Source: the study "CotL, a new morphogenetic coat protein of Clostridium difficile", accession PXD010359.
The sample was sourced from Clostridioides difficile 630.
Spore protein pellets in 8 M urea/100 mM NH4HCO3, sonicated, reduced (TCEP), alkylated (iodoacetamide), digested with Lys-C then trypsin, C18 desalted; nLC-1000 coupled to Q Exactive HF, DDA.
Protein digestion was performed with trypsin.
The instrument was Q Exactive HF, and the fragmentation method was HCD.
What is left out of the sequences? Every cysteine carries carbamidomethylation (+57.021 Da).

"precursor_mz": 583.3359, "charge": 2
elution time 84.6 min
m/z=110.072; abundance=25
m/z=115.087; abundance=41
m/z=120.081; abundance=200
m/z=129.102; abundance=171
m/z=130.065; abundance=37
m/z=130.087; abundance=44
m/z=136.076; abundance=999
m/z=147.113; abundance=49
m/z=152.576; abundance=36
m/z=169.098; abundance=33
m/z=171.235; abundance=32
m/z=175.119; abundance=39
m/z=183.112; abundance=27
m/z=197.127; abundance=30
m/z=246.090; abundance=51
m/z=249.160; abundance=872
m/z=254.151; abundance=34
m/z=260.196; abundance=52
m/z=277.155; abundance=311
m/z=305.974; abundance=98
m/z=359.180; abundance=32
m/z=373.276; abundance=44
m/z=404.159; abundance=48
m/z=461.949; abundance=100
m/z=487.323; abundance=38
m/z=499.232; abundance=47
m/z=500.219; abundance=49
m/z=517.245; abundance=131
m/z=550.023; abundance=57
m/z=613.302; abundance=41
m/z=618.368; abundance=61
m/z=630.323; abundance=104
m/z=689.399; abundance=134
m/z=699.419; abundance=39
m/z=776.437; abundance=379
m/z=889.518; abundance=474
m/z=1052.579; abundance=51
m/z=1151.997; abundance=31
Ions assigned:
147.113 y1 +K
260.196 y2 +L
373.276 y3 +I
487.323 y4 +N
618.368 y5 +M
689.399 y6 +A
776.437 y7 +S
889.518 y8 +L
1052.579 y9 +Y
277.155 b2 +LY
129.102 y1-H2O
130.087 y1-NH3
249.160 a2
246.090 int(MN)
404.159 int(SAMN)
136.076 immonium Y
Putative peptide: LYLSAMNILK
Confidence in the match: near certain, 99%
Elemental formula: C54H92N12O14S
Precursor error: -0.4 ppm
Intensity explained: 75%
Bonds covered: 9 of 9
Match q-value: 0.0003
Protein: ATPase (CD630_30390, Q184M7)
Precursor neutral mass: 1164.657 Da
Order not shown by the fragments: none